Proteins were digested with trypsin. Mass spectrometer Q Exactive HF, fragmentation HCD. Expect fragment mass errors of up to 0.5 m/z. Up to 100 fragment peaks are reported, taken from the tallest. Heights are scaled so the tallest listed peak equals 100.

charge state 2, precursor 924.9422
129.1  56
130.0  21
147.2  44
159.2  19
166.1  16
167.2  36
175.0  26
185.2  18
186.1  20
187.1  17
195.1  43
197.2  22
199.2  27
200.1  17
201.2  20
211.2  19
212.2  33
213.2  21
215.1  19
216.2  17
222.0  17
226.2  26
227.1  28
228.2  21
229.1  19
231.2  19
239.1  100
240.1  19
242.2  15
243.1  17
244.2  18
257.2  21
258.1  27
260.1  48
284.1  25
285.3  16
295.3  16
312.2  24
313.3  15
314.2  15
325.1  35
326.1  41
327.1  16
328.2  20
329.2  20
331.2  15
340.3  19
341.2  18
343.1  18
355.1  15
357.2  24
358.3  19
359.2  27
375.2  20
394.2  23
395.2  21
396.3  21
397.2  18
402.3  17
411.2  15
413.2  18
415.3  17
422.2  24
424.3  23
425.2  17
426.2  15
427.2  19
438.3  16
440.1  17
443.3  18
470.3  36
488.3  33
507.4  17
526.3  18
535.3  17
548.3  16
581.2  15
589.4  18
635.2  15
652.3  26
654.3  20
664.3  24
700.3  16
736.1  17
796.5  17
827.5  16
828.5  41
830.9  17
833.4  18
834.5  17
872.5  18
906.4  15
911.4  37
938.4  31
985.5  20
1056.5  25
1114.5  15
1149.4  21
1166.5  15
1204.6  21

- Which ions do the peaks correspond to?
  y1 +K 147.2
y2 +L 260.1
y3 +D 375.2
y4 +L 488.3
y6 +LV 700.3
y8 +PN 911.4
b2 +TH 239.1
b3 +S 326.1
b4 +S 413.2
b8 938.4
b10 +PN 1149.4
y1-H2O 129.1
y2-H2O 242.2
y2-NH3 243.1
y3-H2O 357.2
a5 or y10-H2O++ 548.3

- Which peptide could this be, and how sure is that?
  THSSYC[Carbamidomethyl]SDPNLVLDLK
Confidence: 99%
Other candidates: none